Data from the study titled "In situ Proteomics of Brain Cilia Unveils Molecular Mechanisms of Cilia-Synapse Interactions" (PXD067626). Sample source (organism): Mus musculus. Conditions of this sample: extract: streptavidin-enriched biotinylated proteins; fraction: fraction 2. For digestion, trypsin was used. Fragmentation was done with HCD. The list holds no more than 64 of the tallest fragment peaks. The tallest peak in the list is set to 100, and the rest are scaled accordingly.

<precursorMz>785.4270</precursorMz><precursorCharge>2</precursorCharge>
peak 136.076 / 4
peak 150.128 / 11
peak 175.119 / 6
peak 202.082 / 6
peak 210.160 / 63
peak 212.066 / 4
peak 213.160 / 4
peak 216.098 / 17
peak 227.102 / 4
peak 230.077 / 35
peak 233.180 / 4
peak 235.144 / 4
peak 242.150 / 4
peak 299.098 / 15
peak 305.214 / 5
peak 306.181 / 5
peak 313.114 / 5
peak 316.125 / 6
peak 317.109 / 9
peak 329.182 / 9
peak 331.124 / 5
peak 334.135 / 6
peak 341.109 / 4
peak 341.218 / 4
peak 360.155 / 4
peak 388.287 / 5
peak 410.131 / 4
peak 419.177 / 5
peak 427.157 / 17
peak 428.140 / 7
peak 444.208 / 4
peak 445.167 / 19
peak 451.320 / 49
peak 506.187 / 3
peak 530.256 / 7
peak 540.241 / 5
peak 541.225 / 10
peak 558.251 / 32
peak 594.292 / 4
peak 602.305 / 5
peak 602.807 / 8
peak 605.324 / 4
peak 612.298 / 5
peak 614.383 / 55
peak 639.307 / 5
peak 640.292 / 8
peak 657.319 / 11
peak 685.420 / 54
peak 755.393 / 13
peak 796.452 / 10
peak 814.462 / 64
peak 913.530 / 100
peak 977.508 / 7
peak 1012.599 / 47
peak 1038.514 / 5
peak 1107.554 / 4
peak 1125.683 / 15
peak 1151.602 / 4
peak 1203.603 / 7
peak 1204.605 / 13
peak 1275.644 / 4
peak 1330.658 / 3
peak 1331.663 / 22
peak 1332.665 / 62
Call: NDSQLVVEAYK(tmtpro), very strong
PTMs: a TMTpro tag on K11
Chemical formula: C63[13C]7H113N15[15N]2O23
Theoretical neutral mass: 1568.8371 Da
Mass error: +1.5 ppm
Cleavages seen: 9 of 10
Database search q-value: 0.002
Protein: Formin-binding protein 1 (Fnbp1, Q80TY0)
Protein's organism: Mus musculus
Neutral mass: 1568.839 Da
Order not fixed by the main ion series: N1-D2
Peak labels: 136.076 = Imm-Y, 202.082 = a2, 212.066 = b2-H2O, 213.160 = internal LV, 216.098 = internal SQ, 230.077 = b2, 242.150 = internal QL, 299.098 = b3-H2O, 305.214 = cleaved tag, 313.114 = internal DSQ-H2O, 317.109 = b3, 329.182 = internal SQL, 331.124 = internal DSQ, 341.218 = internal QLV, 427.157 = b4-H2O, 428.140 = b4-NH3, 444.208 = internal DSQL, 445.167 = b4, 451.320 = y1, 530.256 = a5, 540.241 = b5-H2O, 541.225 = b5-NH3, 558.251 = b5, 614.383 = y2, 639.307 = b6-H2O, 640.292 = b6-NH3, 657.319 = b6, 685.420 = y3, 796.452 = y4-H2O, 814.462 = y4, 913.530 = y5, 1012.599 = y6, 1125.683 = y7